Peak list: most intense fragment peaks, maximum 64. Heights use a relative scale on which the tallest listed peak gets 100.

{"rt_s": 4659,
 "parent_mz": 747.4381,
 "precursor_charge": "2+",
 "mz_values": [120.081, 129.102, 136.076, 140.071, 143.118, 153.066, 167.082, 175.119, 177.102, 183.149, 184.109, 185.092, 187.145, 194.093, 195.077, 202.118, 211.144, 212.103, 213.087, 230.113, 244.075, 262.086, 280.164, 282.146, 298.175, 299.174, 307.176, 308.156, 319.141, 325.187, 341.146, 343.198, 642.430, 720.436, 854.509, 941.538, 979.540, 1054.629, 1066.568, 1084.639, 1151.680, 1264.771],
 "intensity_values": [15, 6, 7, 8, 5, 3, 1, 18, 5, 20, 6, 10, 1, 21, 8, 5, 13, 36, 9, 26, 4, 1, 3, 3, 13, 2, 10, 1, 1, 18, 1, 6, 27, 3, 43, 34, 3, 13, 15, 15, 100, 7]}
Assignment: QTLPLSPDQLLLR
Reliability: confident, 99%
Lower-ranked matches: none close
Modified residues: none
Error: +0.2 ppm
Explained intensity: 74%
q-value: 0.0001
Measured neutral mass: 1492.862 Da
Order not shown by the fragments: Q1-T2, P7-D8, Q9-L12
Peak annotations:
- internal SP-H2O, 167.082
- y1, 175.119
- internal LP-CO, 183.149
- internal SP, 185.092
- a2, 202.118
- internal LP, 211.144
- b2-H2O, 212.103
- b2-NH3, 213.087
- b2, 230.113
- internal PLS-H2O, 280.164
- internal PLS, 298.175
- b3-H2O, 325.187
- internal PDQ, 341.146
- b3, 343.198
- y5, 642.430
- y7, 854.509
- y8, 941.538
- y9, 1054.629
- y10, 1151.680
- y11, 1264.771

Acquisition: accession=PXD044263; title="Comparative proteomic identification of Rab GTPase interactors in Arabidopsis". Derived from Arabidopsis thaliana. Recorded for this sample: strain: Col-0; material: roots; treatment: naphthyl acetic acid; dose: 5 µM; time: 3 days after treatment (17 days growth); medium: 0.3x Murashige and Skoog, 1% sucrose, liquid; extract: anti-GFP co-immunoprecipitation of crosslinked microsomes. Digestion enzyme: trypsin. Instrument: Q Exactive.